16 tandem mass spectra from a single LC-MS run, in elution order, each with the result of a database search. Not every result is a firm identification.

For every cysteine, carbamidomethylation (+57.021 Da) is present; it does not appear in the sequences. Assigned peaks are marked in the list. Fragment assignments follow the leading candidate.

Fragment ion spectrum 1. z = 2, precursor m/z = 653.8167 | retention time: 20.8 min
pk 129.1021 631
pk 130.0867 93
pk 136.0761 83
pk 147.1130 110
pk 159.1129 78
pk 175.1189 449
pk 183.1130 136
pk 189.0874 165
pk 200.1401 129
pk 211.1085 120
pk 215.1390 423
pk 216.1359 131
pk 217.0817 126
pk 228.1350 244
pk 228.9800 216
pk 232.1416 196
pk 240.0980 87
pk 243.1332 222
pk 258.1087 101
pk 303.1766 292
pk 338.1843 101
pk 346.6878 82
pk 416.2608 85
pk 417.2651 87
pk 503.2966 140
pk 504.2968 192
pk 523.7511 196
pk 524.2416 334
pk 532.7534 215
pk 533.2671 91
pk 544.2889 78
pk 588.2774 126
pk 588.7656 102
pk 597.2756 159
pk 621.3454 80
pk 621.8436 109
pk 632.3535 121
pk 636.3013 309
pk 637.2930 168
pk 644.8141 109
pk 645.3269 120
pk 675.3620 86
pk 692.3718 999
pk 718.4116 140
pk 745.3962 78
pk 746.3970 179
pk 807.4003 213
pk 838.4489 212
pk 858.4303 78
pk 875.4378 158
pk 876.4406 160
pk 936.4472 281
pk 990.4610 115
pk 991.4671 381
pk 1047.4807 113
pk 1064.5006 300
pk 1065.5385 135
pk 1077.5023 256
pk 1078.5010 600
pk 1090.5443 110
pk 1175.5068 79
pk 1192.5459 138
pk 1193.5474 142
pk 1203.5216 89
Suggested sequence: unidentified

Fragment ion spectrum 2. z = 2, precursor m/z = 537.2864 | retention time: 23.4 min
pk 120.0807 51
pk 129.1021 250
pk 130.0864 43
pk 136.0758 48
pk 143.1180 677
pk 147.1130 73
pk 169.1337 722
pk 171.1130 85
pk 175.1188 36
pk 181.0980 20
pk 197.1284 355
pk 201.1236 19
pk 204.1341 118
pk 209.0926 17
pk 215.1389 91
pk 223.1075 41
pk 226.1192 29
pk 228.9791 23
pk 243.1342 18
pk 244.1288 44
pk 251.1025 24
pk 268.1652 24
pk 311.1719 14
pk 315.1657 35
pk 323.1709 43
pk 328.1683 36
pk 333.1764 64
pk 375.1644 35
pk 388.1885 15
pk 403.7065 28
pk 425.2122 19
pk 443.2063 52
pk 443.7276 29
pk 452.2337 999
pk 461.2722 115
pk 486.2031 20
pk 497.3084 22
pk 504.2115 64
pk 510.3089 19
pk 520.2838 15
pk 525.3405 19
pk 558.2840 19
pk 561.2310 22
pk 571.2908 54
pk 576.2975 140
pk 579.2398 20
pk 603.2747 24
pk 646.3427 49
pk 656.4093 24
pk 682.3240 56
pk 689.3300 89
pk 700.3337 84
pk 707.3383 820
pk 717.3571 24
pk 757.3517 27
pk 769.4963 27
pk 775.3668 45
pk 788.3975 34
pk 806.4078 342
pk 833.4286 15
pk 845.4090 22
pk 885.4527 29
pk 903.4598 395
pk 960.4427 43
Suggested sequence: none found

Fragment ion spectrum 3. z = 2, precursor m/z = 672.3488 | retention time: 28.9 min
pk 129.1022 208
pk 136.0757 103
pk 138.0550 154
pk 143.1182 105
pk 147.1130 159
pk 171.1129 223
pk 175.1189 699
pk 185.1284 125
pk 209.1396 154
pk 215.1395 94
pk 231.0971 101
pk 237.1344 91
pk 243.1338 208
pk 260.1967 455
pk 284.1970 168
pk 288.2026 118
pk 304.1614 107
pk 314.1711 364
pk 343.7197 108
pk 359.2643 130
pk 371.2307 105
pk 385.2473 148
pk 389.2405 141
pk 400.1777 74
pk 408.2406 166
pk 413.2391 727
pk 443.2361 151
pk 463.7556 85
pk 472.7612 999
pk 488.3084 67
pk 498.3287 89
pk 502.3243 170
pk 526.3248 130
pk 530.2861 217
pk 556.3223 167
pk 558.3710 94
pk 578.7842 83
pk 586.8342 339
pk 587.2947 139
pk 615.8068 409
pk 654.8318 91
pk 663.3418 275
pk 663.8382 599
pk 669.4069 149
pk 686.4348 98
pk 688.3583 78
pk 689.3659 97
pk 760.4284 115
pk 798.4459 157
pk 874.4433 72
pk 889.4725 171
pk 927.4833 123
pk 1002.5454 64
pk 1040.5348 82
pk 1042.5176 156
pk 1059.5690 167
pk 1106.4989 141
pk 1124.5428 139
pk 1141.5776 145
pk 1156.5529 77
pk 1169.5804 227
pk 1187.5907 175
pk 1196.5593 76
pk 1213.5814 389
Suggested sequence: not identified

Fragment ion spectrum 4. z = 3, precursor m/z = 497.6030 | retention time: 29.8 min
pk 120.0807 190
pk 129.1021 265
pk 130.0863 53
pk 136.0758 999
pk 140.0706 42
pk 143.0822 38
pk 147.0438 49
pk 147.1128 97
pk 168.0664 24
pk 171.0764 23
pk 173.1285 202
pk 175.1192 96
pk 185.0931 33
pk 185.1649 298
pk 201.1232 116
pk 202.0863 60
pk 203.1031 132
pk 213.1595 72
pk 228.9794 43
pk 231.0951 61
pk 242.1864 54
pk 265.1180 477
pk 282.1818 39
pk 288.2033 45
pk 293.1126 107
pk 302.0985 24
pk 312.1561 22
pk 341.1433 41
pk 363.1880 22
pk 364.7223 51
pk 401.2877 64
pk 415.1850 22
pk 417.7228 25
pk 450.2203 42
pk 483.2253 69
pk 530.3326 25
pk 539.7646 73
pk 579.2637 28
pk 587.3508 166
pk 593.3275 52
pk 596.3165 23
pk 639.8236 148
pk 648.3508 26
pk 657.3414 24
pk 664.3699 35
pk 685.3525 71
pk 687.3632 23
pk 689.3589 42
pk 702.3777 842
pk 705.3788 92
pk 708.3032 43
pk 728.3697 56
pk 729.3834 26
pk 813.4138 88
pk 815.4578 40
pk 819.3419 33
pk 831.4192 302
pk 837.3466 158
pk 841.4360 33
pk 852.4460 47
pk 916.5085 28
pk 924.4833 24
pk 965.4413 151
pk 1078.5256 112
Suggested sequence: no confident match

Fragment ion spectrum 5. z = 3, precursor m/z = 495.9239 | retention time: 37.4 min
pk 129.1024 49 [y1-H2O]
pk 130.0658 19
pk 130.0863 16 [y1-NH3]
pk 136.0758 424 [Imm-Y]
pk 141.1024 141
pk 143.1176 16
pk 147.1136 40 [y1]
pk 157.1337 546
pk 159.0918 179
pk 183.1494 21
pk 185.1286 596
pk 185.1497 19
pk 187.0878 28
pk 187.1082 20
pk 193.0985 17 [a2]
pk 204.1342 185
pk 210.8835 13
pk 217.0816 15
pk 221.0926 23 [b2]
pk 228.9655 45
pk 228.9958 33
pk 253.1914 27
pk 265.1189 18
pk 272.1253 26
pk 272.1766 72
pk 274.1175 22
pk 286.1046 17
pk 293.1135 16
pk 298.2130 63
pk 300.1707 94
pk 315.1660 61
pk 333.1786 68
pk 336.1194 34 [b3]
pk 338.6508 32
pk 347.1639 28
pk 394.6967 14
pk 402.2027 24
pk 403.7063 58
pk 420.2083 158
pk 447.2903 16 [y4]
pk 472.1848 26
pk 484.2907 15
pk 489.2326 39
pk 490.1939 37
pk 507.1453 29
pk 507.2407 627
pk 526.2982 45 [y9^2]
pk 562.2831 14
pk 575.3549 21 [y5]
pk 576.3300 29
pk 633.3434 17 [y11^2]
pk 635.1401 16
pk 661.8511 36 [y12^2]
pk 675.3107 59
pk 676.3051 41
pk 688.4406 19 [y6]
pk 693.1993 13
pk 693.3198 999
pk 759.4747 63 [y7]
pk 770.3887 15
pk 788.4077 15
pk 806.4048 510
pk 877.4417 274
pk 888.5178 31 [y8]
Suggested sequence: YGDVYEALQK[+14.0157]ASK
Estimated probability: 40%
Other possibilities: none of these 60%

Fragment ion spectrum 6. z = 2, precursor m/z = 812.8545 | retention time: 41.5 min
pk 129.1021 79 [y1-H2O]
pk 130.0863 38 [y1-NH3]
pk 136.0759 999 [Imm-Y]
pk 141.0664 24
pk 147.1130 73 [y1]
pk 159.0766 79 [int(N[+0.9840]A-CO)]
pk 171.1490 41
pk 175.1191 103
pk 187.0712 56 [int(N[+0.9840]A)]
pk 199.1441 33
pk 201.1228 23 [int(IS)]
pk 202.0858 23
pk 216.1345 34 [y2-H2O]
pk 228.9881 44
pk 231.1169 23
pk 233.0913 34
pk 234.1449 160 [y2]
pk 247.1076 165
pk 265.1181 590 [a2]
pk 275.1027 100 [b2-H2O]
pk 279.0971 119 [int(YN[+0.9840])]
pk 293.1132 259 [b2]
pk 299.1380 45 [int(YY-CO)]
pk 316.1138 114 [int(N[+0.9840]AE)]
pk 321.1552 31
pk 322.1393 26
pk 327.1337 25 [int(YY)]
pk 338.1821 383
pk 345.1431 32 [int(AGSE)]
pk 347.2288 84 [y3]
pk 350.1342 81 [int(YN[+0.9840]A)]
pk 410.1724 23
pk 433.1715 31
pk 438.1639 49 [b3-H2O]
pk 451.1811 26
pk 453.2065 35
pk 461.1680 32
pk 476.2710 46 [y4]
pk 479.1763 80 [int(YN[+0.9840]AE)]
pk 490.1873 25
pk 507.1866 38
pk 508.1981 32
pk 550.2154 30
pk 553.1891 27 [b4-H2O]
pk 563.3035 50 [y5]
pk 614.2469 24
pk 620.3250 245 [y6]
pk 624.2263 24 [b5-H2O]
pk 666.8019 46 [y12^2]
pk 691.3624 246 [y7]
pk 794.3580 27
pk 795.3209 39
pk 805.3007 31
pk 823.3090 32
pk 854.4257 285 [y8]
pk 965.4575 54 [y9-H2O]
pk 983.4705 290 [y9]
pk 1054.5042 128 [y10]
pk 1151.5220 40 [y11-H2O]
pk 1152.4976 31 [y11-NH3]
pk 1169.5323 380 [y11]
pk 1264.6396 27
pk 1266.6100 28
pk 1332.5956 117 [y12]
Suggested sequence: EYYN[+0.9840]AEYAGSEISK
Estimated probability: 99%

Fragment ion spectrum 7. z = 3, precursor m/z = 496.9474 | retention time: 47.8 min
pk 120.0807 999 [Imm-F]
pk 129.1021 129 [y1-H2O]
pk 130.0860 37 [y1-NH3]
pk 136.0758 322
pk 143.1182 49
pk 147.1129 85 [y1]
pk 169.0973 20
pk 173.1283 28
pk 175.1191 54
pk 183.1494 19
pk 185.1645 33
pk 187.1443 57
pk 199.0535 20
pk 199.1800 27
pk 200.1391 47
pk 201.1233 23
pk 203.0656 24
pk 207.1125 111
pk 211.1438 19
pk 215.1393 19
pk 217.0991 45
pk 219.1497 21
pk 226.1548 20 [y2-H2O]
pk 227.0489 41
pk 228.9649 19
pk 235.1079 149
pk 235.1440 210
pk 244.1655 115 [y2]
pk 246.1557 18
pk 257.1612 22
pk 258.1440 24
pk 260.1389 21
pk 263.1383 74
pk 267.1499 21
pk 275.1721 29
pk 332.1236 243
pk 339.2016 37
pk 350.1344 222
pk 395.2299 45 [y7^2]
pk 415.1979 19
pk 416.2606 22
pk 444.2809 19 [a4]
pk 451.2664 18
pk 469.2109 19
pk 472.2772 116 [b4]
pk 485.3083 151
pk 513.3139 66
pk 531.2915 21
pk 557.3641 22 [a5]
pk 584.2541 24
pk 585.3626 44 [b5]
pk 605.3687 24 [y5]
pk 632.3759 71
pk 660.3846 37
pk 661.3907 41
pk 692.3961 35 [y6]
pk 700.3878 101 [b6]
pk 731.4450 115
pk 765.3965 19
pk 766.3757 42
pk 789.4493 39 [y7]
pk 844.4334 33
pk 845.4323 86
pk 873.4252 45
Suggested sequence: K[+14.0157]LSEIDPSFTLPK
Estimated probability: 80%
Other possibilities: KLSE[+14.0157]IDPSFTLPK 5%
The peaks do not settle the modification site.

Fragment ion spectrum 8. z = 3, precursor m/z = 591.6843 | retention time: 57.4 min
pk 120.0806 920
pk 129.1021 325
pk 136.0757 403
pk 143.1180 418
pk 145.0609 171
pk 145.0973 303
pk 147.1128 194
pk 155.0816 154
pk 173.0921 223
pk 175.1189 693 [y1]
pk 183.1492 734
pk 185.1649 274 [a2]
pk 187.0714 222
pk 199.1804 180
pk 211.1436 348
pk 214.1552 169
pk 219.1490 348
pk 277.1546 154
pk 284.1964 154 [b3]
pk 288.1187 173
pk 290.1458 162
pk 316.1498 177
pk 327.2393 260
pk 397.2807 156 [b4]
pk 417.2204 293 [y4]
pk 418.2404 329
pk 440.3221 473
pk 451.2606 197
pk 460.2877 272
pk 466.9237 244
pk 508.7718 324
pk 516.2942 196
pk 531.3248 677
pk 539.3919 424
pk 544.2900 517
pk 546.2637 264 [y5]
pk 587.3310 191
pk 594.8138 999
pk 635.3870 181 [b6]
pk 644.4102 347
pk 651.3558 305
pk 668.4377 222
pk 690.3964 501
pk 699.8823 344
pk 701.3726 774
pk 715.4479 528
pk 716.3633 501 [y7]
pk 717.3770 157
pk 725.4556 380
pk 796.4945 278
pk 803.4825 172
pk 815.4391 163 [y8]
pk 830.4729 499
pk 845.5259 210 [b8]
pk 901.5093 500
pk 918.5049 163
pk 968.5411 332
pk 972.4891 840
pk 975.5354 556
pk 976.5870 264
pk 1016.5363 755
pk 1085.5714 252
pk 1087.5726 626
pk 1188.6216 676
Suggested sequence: VIAIHTPLLVGLQ[+0.9840]GGQR
Estimated probability: 85%
Other possibilities: none of these 15%

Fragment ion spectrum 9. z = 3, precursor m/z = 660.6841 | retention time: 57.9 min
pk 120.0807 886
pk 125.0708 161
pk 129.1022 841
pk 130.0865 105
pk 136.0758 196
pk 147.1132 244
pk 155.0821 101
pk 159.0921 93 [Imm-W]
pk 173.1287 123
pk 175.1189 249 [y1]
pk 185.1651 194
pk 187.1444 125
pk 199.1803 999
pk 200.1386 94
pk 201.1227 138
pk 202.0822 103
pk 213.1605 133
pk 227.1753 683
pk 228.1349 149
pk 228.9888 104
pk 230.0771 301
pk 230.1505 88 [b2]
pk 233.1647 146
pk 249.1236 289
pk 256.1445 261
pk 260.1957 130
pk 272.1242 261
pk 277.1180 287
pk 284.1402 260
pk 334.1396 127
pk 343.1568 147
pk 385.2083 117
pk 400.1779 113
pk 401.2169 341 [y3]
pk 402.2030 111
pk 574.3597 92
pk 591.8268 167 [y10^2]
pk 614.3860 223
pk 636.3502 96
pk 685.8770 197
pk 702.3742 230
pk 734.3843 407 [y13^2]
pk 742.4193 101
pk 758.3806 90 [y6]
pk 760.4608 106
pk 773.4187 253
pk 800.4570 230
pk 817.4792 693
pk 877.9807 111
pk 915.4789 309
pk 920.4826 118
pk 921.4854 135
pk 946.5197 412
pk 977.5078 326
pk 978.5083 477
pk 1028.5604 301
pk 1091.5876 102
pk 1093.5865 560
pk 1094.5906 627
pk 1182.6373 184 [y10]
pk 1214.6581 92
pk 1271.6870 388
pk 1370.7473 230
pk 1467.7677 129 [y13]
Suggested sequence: TKPWPGMPLTINKDPER
Estimated probability: 75%
Other possibilities: none of these 25%

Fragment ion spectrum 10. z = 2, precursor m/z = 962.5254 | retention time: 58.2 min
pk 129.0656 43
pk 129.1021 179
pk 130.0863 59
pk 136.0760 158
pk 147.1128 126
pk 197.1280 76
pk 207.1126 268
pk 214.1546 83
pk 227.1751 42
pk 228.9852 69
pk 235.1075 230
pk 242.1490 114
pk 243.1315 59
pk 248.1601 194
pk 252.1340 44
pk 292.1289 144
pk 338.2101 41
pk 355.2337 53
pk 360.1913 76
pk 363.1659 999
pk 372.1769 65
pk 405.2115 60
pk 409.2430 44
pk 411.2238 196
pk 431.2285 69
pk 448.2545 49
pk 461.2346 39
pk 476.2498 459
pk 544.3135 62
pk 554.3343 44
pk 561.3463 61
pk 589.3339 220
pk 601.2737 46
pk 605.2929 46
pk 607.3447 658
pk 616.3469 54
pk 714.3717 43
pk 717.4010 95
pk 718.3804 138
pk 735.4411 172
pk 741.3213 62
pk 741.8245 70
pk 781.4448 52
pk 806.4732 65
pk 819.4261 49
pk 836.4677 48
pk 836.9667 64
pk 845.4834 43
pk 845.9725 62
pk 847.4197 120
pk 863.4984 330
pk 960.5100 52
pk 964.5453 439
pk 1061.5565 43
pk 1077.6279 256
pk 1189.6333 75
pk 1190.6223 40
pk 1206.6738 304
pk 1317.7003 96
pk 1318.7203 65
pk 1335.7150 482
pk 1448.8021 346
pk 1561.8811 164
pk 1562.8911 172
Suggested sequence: unidentified

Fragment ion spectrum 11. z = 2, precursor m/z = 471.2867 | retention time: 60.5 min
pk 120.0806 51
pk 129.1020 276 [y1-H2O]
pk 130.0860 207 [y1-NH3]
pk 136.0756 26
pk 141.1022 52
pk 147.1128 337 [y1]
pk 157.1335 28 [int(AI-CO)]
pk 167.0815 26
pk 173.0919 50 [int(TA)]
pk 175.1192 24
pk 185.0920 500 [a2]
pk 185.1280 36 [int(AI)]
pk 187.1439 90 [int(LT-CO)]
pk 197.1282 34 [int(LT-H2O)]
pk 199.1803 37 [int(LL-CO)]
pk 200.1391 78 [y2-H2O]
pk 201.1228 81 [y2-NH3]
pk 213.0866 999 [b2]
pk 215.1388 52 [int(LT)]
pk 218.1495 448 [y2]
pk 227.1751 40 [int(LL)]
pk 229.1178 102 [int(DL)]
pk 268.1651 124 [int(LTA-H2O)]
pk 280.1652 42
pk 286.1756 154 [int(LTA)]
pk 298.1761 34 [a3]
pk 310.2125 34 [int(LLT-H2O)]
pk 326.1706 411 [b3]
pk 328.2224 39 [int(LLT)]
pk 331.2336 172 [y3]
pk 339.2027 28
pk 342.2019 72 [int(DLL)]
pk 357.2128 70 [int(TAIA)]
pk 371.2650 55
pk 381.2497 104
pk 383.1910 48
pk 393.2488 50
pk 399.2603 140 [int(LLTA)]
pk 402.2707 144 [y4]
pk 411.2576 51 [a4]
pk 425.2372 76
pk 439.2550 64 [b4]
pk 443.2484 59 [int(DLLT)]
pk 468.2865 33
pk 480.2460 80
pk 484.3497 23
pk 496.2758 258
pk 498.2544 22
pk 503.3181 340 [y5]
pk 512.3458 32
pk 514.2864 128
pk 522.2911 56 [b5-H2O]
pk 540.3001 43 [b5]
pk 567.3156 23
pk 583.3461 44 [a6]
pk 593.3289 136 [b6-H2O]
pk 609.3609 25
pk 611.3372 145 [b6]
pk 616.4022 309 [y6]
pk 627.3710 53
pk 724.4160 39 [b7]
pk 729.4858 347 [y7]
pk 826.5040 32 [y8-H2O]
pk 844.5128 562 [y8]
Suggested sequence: PDLLTAIAK
Estimated probability: 99%

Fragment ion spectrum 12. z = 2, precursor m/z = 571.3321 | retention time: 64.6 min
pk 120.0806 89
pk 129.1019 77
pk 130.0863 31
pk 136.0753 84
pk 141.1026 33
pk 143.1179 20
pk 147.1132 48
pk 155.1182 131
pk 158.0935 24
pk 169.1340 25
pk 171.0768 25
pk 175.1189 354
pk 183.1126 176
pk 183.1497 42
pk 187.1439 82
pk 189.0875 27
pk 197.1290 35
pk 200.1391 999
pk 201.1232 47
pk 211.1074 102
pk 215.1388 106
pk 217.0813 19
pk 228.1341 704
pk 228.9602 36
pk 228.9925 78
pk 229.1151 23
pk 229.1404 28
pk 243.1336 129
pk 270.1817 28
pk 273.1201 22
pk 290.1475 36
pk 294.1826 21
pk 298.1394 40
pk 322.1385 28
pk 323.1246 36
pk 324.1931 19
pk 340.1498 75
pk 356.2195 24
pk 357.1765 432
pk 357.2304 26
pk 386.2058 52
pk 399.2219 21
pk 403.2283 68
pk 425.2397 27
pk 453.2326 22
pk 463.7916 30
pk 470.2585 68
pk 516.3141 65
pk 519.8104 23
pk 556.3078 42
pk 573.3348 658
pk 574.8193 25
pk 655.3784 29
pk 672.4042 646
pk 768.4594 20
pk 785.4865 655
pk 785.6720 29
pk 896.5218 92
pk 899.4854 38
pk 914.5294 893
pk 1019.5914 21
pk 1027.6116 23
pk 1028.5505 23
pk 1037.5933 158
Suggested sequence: no reliable match

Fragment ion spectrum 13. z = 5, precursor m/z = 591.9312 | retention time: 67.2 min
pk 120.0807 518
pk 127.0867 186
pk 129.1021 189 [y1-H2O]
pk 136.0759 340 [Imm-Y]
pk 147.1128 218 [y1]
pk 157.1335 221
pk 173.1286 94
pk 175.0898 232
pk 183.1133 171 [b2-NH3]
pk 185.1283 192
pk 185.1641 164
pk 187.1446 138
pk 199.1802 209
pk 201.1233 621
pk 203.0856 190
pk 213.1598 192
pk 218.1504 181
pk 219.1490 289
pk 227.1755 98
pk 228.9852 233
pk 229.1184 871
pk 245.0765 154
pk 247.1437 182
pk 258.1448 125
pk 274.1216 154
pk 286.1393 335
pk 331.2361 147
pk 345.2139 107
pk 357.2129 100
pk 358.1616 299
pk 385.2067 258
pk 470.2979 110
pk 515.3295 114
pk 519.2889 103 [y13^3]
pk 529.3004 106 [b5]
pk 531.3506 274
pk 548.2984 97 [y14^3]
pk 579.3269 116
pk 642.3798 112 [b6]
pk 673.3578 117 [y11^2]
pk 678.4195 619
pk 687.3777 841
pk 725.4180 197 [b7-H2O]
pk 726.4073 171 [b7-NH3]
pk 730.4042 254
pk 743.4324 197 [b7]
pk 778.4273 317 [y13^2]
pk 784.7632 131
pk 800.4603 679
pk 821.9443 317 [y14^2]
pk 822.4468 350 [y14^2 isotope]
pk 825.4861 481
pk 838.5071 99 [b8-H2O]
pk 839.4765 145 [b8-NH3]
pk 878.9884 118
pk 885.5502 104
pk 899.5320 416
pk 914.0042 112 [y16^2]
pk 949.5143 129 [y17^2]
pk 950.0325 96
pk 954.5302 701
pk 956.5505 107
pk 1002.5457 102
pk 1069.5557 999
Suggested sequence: GK[+14.0157]EVTLTIAMAAISPLIEDKNHYISVK
Estimated probability: 30%
Other possibilities: GKE[+14.0157]VTLTIAMAAISPLIEDKNHYISVK 5%; none of these 65%
The peaks do not settle the modification site.

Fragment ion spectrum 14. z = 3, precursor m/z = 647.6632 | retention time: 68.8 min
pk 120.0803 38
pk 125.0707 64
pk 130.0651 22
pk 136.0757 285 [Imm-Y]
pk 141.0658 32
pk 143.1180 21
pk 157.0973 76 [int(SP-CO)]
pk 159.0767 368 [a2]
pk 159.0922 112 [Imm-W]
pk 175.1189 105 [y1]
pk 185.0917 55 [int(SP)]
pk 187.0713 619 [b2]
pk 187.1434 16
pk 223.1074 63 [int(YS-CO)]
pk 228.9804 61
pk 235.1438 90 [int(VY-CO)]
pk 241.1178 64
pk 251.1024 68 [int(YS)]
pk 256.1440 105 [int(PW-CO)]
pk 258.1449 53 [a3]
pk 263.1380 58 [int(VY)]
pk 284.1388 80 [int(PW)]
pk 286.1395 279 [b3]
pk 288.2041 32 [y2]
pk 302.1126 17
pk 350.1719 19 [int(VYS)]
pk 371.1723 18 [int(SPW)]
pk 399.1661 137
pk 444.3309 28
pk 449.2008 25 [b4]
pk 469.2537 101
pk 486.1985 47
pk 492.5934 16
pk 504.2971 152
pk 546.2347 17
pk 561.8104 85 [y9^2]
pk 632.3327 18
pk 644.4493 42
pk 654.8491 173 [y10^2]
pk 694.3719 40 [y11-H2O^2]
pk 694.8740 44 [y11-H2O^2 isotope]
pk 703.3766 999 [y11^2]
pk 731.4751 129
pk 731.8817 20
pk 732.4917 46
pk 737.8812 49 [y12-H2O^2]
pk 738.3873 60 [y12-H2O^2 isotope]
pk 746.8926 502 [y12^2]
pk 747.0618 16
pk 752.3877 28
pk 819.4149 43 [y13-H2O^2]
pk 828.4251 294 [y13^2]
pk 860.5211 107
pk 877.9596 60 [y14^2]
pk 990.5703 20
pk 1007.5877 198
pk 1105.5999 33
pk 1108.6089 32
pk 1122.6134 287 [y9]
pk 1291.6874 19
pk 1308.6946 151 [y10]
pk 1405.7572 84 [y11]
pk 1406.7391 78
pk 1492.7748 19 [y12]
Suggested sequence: DAVYSPWEYESALK[+14.0157]LR
Estimated probability: 55%
Other possibilities: DAVYSPWEYE[+14.0157]SALKLR 15%; DAVYSPWE[+14.0157]YESALKLR 15%
The peaks do not settle the modification site.

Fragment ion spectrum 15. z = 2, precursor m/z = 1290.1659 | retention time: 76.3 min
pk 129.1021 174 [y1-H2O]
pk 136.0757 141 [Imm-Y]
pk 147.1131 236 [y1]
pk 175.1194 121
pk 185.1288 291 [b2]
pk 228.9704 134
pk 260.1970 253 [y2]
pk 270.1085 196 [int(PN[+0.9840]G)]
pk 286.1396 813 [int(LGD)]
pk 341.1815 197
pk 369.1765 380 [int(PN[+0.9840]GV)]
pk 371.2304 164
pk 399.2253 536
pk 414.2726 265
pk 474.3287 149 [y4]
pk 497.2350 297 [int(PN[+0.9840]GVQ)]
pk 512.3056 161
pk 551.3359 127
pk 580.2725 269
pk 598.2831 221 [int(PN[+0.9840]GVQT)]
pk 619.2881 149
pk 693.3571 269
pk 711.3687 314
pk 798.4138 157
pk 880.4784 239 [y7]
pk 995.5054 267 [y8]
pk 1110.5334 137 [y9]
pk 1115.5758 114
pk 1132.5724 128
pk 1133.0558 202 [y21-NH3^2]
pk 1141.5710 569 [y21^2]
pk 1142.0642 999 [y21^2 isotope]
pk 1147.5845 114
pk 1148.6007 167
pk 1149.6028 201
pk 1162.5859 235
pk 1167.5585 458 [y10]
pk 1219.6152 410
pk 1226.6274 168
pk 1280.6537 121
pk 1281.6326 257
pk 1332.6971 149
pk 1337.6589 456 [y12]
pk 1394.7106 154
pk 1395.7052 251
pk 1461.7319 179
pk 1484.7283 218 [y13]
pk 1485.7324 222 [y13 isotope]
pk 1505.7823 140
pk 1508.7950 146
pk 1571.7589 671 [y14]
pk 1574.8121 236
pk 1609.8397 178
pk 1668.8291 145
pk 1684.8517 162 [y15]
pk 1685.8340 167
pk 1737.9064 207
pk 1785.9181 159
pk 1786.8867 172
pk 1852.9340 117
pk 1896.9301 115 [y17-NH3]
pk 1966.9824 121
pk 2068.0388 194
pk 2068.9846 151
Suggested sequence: IAIPN[+0.9840]GVQTISFGLGDDYNETILK
Estimated probability: 85%
Other possibilities: IAIPNGVQ[+0.9840]TISFGLGDDYNETILK 15%
The peaks do not settle the modification site.

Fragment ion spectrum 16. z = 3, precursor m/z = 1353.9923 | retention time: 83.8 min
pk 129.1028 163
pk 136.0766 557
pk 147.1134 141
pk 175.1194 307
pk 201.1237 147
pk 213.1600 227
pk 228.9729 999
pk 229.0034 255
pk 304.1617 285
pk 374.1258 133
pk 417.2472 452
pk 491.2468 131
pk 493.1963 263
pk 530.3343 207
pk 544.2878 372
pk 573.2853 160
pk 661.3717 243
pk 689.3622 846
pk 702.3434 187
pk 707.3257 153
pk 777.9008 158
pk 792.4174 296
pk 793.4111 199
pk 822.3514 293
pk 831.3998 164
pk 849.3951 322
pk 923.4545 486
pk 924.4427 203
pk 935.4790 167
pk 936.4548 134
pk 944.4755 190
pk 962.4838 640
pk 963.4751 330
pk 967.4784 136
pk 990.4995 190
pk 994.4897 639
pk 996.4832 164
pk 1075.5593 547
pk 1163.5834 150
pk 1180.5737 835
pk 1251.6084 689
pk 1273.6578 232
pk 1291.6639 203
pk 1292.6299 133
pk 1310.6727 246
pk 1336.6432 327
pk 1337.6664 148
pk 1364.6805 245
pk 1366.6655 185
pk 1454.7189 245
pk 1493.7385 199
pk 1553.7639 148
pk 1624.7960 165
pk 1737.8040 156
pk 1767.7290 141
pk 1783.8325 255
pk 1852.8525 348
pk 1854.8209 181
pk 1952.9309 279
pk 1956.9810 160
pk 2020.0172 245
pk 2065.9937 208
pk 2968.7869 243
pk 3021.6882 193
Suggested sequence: not identified

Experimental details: Conditions of this sample: organism: Metallosphaera javensis and Candidatus Micrarchaeota ARM-1; material: whole cells; treatment: co-culture with symbiont ARM-1. Protease used: trypsin. These are HCD spectra acquired on Orbitrap Exploris 480.